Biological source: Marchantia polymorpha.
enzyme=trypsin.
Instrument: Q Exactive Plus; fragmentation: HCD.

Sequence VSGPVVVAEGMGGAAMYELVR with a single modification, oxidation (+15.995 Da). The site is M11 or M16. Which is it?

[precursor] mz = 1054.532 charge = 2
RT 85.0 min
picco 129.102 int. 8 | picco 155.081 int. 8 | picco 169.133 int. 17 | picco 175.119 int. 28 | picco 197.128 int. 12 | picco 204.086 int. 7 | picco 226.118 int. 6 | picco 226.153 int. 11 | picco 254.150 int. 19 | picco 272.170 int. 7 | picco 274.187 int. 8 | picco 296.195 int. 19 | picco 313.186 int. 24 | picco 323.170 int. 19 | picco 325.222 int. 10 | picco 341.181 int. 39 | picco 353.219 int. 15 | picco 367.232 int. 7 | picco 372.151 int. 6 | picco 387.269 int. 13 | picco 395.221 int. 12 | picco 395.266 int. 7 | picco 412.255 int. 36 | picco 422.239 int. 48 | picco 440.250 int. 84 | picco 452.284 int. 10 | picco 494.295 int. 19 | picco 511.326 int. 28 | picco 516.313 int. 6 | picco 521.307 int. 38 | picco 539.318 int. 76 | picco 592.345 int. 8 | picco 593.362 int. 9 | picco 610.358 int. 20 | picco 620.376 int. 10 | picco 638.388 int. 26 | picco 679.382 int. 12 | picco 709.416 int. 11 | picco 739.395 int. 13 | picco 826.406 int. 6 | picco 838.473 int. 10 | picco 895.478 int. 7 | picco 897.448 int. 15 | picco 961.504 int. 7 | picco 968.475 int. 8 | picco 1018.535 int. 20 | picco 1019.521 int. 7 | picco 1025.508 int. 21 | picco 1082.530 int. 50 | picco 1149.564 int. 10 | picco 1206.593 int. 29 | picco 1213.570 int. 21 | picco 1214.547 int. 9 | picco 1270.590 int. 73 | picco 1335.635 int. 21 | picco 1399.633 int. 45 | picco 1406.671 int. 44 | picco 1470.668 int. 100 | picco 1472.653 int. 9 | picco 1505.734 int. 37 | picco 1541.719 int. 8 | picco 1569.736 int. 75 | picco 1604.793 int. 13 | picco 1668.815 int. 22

M16 bears the modification, and the peptide is VSGPVVVAEGMGGAAM[Oxidation]YELVR. M16 fits y7 at 897.448, y9 at 1025.508 and y10 at 1082.530; the alternative, M11, fails to.

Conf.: very strong
Explained peaks: 155.08: int. GP, 169.13: int. PV-28, 175.12: y1, 197.13: int. PV, 226.12: b3-18, 254.15: int. GPV, 274.19: y2, 296.20: int. PVV, 313.19: a4, 323.17: b4-18, 341.18: b4, 353.22: int. GPVV, 387.27: y3, 395.27: int. PVVV, 412.26: a5, 422.24: b5-18, 440.25: b5, 511.33: a6, 516.31: y4, 521.31: b6-18, 539.32: b6, 620.38: b7-18, 638.39: b7, 679.38: y5, 826.41: y6, 838.47: b9, 897.45: y7, 961.50: y9-64, 1018.54: y10-64, 1025.51: y9, 1082.53: y10, 1149.56: y11-64, 1206.59: y12-64, 1213.57: y11, 1270.59: y12, 1335.64: y13-64, 1399.63: y13, 1406.67: y14-64, 1470.67: y14, 1505.73: y15-64, 1569.74: y15, 1668.82: y16